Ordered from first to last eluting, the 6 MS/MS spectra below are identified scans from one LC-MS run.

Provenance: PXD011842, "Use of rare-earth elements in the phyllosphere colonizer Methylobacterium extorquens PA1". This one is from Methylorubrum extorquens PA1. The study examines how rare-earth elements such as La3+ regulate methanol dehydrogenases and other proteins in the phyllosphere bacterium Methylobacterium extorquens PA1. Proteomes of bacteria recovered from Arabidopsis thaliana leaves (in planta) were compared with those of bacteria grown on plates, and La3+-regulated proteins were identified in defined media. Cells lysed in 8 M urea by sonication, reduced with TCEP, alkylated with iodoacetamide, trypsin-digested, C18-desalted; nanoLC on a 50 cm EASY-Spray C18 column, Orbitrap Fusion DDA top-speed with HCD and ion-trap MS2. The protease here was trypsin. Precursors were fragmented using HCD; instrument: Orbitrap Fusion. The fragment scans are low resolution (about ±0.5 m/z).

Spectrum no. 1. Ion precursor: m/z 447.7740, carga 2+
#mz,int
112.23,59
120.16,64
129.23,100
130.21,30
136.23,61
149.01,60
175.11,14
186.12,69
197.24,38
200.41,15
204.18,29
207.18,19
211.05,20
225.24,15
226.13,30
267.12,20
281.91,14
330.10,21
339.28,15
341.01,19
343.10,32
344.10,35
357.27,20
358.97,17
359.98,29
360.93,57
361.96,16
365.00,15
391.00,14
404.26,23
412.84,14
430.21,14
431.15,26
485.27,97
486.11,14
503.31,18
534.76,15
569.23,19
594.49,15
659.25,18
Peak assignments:
- 204.18: y2
- 485.27: y5
- 112.23: b1
- 225.24: b2
- 129.23: y1-H2O
- 186.12: y2-H2O
- 207.18: b2-H2O
- 197.24: a2
- 486.11: y5 isotope
Match: (pyro)-QIGKPLAGK
Estimated confidence: fairly high, 95%
Molecular formula: C41H71N11O11; Calculated monoisotopic mass: 893.5335 Da; Mass error: -0.0 ppm; Neutral mass: 893.533 Da; Residues whose order the peaks leave open: G3-K4, P5-A7, G8-K9

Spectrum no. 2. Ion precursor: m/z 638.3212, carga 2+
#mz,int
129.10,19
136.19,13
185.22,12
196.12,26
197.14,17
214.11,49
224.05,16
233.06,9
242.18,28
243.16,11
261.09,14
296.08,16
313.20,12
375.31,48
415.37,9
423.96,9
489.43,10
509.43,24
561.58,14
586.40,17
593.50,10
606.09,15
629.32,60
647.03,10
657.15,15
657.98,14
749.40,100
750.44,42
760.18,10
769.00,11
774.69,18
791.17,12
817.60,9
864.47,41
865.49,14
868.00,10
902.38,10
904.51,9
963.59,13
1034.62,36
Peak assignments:
- 489.43: y4
- 749.40: y6
- 375.31: y6^2+
- 864.47: y7
- 963.59: y8
- 1034.62: y9
- 242.18: b2
- 313.20: b3
- 423.96: y7-H2O^2+
- 214.11: a2
- 629.32: prec-H2O^2+
- 136.19: imm(Y)
- 750.44: y6 isotope
- 865.49: y7 isotope
Match: QIAVDPYAENR
Estimated confidence: high, 99%
Molecular formula: C55H86N16O19; Calculated monoisotopic mass: 1274.6255 Da; Mass error: +1.8 ppm; Neutral mass: 1274.628 Da; Residues whose order the peaks leave open: Q1-I2, P6-Y7, A8-R11

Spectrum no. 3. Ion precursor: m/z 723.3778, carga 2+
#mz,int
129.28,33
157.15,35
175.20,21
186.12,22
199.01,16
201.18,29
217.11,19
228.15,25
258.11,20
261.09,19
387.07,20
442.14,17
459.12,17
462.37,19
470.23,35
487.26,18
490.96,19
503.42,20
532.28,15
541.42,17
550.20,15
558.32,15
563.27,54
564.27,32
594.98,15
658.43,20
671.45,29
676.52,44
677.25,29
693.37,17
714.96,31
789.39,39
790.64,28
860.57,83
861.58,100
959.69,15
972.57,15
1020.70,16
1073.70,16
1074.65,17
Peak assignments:
- 462.37: y4
- 563.27: y5
- 676.52: y6
- 789.39: y7
- 860.57: y8
- 959.69: y9
- 1073.70: y10
- 157.15: b2
- 487.26: b5
- 658.43: y6-H2O
- 470.23: b5-NH3
- 129.28: a2
- 558.32: a6
Match: VGSENVALITGEEK
Estimated confidence: high, 99%
Molecular formula: C61H104N16O24; Calculated monoisotopic mass: 1444.7409 Da; Mass error: +0.1 ppm; Neutral mass: 1444.741 Da; Residues whose order the peaks leave open: V1-G2, S3-E4, G11-K14

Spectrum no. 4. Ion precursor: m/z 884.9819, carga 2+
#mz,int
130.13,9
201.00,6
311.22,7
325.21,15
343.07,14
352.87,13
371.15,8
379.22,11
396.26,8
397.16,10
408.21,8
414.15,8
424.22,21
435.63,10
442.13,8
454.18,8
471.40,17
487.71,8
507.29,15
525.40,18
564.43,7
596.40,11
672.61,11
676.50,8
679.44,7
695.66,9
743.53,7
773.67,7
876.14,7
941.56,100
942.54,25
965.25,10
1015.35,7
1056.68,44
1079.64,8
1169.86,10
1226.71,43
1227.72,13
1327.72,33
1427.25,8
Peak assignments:
- 672.61: y7
- 773.67: y8
- 941.56: y10
- 471.40: y10^2+
- 1056.68: y11
- 1169.86: y12
- 1226.71: y13
- 1327.72: y14
- 343.07: b4
- 442.13: b5
- 371.15: y4-NH3
- 325.21: b4-H2O
- 424.22: b5-H2O
- 525.40: b6-H2O
- 695.66: b8-H2O
- 1079.64: b12-H2O
- 876.14: prec-H2O^2+
- 942.54: y10 isotope
- 1227.72: y13 isotope
Match: LGATVTGLDPATGNIAAAR
Estimated confidence: fairly high, 90%
Molecular formula: C75H129N23O26; Calculated monoisotopic mass: 1767.9479 Da; Mass error: +0.8 ppm; Neutral mass: 1767.949 Da; Residues whose order the peaks leave open: L1-T4, P10-A11, G13-R19

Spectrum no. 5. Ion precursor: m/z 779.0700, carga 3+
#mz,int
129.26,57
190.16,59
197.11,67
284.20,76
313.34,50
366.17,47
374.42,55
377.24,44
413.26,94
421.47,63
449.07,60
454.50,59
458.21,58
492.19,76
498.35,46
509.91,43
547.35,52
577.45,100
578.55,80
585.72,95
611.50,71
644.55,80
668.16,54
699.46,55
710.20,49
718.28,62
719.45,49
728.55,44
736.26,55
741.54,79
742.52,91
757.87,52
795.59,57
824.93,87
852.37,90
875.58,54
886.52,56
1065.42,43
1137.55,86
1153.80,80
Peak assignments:
- 742.52: y6
- 1153.80: y10
- 875.58: y17^2+
- 313.34: b3
- 728.55: b8
- 492.19: b11^2+
- 129.26: y1-H2O
Match: AQLGTDAAPASQAPVNTTFTVFK
Estimated confidence: fairly high, 90%
Molecular formula: C104H163N27O34; Calculated monoisotopic mass: 2334.1856 Da; Mass error: +1.1 ppm; Neutral mass: 2334.188 Da; Residues whose order the peaks leave open: A1-L3, G4-D6, P9-S11, Q12-A13, P14-T17, T18-K23

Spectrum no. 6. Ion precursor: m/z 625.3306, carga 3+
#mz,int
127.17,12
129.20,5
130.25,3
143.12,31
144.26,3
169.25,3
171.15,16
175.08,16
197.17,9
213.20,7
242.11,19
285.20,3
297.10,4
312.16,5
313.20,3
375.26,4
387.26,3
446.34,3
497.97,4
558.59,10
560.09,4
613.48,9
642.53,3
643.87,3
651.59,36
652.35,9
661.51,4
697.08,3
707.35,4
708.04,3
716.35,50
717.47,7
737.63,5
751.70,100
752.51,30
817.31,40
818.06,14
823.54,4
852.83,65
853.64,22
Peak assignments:
- 175.08: y1
- 387.26: y3
- 613.48: y5
- 558.59: y9^2+
- 651.59: y10^2+
- 716.35: y11^2+
- 751.70: y12^2+
- 817.31: y13^2+
- 852.83: y14^2+
- 171.15: b2
- 242.11: b3
- 823.54: y7-NH3
- 143.12: a2
Match: GLAMAEWFQARPEVLR
Estimated confidence: high, 99%
Molecular formula: C85H132N24O22S; Calculated monoisotopic mass: 1872.9669 Da; Mass error: +1.7 ppm; Neutral mass: 1872.970 Da; Residues whose order the peaks leave open: G1-L2, F8-R11, P12-E13, V14-L15